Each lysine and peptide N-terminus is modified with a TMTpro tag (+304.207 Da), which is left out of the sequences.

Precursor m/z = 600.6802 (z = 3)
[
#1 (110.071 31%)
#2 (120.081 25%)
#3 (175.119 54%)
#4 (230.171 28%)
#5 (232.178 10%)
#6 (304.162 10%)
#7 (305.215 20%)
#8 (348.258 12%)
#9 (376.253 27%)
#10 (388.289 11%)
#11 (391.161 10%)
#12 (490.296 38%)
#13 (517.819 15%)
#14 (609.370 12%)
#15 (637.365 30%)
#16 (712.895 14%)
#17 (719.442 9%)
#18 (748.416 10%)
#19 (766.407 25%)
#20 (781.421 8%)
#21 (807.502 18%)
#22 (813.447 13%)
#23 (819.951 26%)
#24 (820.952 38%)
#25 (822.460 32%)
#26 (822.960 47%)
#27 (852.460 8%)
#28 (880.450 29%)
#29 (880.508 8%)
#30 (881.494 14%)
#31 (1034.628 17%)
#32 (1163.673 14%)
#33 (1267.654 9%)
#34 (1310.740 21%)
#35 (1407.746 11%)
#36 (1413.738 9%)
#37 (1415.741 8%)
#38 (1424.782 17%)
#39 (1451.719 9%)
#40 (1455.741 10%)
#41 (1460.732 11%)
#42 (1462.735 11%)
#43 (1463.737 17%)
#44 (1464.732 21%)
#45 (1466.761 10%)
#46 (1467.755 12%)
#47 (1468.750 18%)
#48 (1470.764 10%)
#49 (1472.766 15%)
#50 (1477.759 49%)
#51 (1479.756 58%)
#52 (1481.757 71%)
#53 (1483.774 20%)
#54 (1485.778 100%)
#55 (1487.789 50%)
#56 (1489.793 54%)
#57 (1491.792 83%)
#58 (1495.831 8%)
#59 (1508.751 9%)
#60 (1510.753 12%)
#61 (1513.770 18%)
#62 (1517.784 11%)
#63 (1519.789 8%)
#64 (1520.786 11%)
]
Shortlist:
* ANFENLAKER, 99%
PTMs: only the fixed ones
Calculated mass: 1799.0187 Da
Mass error: +0.1 ppm
Bond coverage: 8 of 9
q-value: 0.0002
Protein: Src substrate cortactin (Cttn, Q60598)
Neutral mass: 1799.019 Da
Assigned peaks:
[
#1 (110.071 31%) ?
#2 (120.081 25%) Imm-F
#3 (175.119 54%) y(1)
#4 (230.171 28%) ?
#5 (232.178 10%) ?
#6 (304.162 10%) y(2)
#7 (305.215 20%) tag ion
#8 (348.258 12%) a(1)
#9 (376.253 27%) b(1)
#10 (388.289 11%) ?
#11 (391.161 10%) internal NFE
#12 (490.296 38%) b(2)
#13 (517.819 15%) y(6)^2
#14 (609.370 12%) a(3)
#15 (637.365 30%) b(3)
#16 (712.895 14%) y(9)^2
#17 (719.442 9%) y(3)-NH3
#18 (748.416 10%) ?
#19 (766.407 25%) b(4)
#20 (781.421 8%) ?
#21 (807.502 18%) y(4)
#22 (813.447 13%) ?
#23 (819.951 26%) ?
#24 (820.952 38%) ?
#25 (822.460 32%) ?
#26 (822.960 47%) ?
#27 (852.460 8%) a(5)
#28 (880.450 29%) b(5)
#29 (880.508 8%) ?
#30 (881.494 14%) ?
#31 (1034.628 17%) y(6)
#32 (1163.673 14%) y(7)
#33 (1267.654 9%) ?
#34 (1310.740 21%) y(8)
#35 (1407.746 11%) y(9)-NH3
#36 (1413.738 9%) ?
#37 (1415.741 8%) ?
#38 (1424.782 17%) y(9)
#39 (1451.719 9%) ?
#40 (1455.741 10%) ?
#41 (1460.732 11%) ?
#42 (1462.735 11%) ?
#43 (1463.737 17%) ?
#44 (1464.732 21%) ?
#45 (1466.761 10%) ?
#46 (1467.755 12%) ?
#47 (1468.750 18%) ?
#48 (1470.764 10%) ?
#49 (1472.766 15%) ?
#50 (1477.759 49%) ?
#51 (1479.756 58%) ?
#52 (1481.757 71%) ?
#53 (1483.774 20%) ?
#54 (1485.778 100%) ?
#55 (1487.789 50%) ?
#56 (1489.793 54%) ?
#57 (1491.792 83%) ?
#58 (1495.831 8%) ?
#59 (1508.751 9%) ?
#60 (1510.753 12%) ?
#61 (1513.770 18%) ?
#62 (1517.784 11%) ?
#63 (1519.789 8%) ?
#64 (1520.786 11%) ?
]

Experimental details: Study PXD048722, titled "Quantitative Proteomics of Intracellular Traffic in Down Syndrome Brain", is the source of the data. Sample origin: Mus musculus. Conditions of this sample: strain: Ts65Dn x B6C3F1 offspring; material: cerebral cortex synaptic fraction; extract: Triton-insoluble synaptic fraction. The proteins were cleaved with trypsin. What were the spectra measured on? Orbitrap Fusion.